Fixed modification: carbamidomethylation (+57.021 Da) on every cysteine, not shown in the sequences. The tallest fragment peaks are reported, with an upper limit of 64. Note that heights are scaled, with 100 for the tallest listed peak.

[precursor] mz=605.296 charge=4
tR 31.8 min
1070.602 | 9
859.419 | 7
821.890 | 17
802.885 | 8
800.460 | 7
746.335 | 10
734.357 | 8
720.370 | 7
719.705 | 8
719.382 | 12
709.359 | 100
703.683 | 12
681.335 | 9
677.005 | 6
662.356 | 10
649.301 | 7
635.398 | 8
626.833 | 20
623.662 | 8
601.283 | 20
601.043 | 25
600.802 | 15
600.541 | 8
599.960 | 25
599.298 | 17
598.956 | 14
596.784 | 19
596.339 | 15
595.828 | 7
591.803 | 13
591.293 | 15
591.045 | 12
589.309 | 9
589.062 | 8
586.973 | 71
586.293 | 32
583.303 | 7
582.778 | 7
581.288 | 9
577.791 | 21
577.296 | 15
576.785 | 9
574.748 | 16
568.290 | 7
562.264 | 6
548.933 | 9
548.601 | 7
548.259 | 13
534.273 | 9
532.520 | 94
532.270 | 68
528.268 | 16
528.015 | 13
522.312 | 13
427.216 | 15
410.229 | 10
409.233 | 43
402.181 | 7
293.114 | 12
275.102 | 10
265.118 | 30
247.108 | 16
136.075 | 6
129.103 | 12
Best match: EYPCRFQNASATTQEIIPHR
Confidence: strong, 90%
Molecular formula: C104H160N32O33S; Monoisotopic mass: 2417.1546 Da; Explained intensity: 45%; Backbone bonds with an ion: 9 of 19; Neutral mass: 2417.155 Da; Stretches of unproven order: E1-Y2, R5-Q7, S10-E15, P18-R20
Explained peaks: 136.075 is immonium Y, 265.118 is a2, 275.102 is b2-18, 293.114 is b2, 409.233 is y3, 522.312 is y4, 532.270 is y18^4, 532.520 is y18^4 iso1, 574.748 is b9-18^2, 600.802 is parent-18^4, 601.043 is parent-17^4, 623.662 is y16^3, 626.833 is y11^2, 635.398 is y5, 662.356 is y12^2, 677.005 is y17^3, 709.359 is y18^3, 719.382 is y13^2

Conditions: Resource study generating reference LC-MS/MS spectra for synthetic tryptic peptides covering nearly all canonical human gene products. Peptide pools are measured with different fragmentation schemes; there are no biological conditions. Conditions of this sample: run type: standard. Method used for fragmentation: HCD. The sample consists of synthetic peptides.